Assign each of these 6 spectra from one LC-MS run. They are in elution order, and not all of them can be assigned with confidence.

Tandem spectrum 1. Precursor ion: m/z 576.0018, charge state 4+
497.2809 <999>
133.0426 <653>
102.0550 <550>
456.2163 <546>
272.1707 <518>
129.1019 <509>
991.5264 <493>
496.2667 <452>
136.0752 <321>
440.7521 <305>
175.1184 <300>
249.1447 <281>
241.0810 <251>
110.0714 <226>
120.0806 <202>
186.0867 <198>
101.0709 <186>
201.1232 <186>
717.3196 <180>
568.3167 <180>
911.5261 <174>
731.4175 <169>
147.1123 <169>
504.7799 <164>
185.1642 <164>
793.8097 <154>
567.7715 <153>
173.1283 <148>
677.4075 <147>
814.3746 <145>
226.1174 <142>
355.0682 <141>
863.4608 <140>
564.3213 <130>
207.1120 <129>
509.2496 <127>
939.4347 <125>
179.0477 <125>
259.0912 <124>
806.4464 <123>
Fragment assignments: no assignments
Peptide: unknown

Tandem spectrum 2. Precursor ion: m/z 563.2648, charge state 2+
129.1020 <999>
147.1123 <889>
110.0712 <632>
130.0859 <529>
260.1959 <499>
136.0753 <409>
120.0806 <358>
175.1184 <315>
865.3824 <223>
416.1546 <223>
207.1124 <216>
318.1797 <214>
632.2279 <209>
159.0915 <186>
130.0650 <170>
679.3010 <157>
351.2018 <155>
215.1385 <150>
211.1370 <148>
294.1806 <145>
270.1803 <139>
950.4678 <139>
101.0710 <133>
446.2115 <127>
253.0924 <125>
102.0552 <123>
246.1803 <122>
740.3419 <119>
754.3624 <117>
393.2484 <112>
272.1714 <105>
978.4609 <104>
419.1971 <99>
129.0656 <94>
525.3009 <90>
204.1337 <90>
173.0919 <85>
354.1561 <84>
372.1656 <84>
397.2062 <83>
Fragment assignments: 147.1123 = y_1 +K, 260.1959 = y_2 +L, 754.3624 = y_6, 446.2115 = y_7^2 +H, 372.1656 = b_3 +SFH, 129.1020 = y_1-H2O, 130.0859 = y_1-NH3, 354.1561 = b_3-H2O, 207.1124 = a_2, 253.0924 = int HD, 110.0712 = immonium H, 120.0806 = immonium F, 136.0753 = immonium Y
Peptide: SFHDTYDLK (prob. 75%)

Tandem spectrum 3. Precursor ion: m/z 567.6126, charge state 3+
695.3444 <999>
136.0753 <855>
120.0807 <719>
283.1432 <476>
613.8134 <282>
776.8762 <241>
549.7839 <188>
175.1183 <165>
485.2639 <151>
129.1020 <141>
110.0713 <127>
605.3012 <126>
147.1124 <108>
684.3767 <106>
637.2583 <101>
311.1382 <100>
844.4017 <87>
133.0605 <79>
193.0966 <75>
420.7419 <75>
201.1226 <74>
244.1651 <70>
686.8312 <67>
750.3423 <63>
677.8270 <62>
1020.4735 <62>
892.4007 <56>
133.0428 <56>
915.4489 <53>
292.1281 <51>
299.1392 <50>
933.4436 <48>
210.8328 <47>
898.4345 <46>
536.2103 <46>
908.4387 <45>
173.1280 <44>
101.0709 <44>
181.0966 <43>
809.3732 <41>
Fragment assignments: no assignments
Peptide: unidentified

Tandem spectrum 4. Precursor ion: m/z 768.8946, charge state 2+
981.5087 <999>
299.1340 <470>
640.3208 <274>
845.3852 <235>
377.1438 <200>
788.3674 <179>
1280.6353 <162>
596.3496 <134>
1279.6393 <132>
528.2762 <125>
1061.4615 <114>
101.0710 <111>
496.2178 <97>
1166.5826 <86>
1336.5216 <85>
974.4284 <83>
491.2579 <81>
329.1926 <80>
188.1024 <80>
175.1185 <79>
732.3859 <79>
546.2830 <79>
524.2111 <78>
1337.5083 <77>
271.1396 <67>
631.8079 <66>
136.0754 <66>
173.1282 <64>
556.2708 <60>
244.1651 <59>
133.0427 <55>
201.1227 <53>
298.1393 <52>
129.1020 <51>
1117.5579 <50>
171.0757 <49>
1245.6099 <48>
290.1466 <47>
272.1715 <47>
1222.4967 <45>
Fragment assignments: no assignments
Peptide: no peptide assigned

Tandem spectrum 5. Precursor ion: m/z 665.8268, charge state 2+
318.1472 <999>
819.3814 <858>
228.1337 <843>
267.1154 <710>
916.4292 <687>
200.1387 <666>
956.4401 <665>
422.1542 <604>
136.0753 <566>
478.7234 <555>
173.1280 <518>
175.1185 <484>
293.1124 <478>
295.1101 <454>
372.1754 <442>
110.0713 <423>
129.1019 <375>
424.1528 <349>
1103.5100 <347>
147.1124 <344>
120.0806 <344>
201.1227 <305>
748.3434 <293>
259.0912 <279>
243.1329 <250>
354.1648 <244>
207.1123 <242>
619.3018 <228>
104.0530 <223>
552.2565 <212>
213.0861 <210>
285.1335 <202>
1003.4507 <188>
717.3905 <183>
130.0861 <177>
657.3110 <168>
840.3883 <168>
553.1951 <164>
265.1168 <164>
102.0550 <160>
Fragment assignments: 175.1185 = y_1 +R, 619.3018 = y_5, 748.3434 = y_6 +E, 819.3814 = y_7 +A, 956.4401 = y_8 +H, 478.7234 = y_8^2, 1103.5100 = y_9 +F, 552.2565 = y_9^2, 228.1337 = b_2 +NL, 200.1387 = a_2, 657.3110 = precursor-NH3^2, 102.0550 = immonium E, 110.0713 = immonium H, 120.0806 = immonium F
Peptide: NLFHAESELDR (prob. 90%)

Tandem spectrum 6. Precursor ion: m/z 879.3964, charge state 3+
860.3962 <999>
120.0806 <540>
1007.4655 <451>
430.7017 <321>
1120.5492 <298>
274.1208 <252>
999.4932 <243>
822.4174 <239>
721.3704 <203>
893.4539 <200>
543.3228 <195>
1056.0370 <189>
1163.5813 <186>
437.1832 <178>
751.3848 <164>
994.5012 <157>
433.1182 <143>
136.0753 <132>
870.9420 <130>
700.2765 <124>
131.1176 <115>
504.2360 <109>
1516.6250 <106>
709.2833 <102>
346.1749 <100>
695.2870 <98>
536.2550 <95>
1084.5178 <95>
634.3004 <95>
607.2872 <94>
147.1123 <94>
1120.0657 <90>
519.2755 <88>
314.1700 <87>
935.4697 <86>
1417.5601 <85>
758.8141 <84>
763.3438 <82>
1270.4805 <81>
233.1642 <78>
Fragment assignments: no assignments
Peptide: none found

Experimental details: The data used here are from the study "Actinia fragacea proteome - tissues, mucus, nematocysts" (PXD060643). Organism of origin: Actinia fragacea. Proteome survey of the sea anemone Actinia fragacea, comparing the venomous nematocyst extract with four tissues (acrorhagi, tentacles, mesenteric filaments, column) and mucus secretion. Nematocysts were isolated from pooled tentacles of specimen batches, and tissues and mucus were dissected from three specimens, to catalogue toxins, antimicrobial peptides and other bioactive proteins. The sample: material: nematocysts; extract: SDT buffer protein extract, trypsin digest. Protease for the digest: trypsin. Spectrometer: Q Exactive HF.